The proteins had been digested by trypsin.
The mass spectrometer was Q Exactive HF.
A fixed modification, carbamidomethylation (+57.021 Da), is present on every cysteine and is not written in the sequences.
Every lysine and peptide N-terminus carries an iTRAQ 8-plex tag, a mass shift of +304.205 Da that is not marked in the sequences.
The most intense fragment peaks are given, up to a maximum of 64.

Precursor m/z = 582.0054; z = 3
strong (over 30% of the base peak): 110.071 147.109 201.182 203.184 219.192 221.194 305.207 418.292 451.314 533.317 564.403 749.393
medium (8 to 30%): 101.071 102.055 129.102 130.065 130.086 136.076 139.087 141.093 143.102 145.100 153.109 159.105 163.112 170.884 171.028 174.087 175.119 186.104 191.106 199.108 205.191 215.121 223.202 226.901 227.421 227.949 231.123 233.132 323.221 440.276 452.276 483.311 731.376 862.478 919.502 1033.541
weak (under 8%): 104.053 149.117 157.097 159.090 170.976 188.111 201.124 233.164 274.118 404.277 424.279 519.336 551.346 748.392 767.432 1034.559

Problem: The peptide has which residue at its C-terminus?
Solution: K = lysine.

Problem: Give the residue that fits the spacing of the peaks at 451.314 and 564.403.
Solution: The spacing of 113.089 matches leucine or isoleucine (L/I), whose residue mass is 113.084.

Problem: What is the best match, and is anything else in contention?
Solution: LDTDIGNFLK (99%)

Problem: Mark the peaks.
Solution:
- b(1), 418.292
- y(1), 451.314
- b(2), 533.317
- y(2), 564.403
- b(4)-H2O, 731.376
- b(4), 749.393
- b(5), 862.478
- b(6), 919.502
- b(7), 1033.541

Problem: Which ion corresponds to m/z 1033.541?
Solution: You are looking at b(7) at m/z 1033.541, which corresponds to the first 7 residues (LDTDIGN), charge 1+.

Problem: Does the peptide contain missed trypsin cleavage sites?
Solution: Count: 0.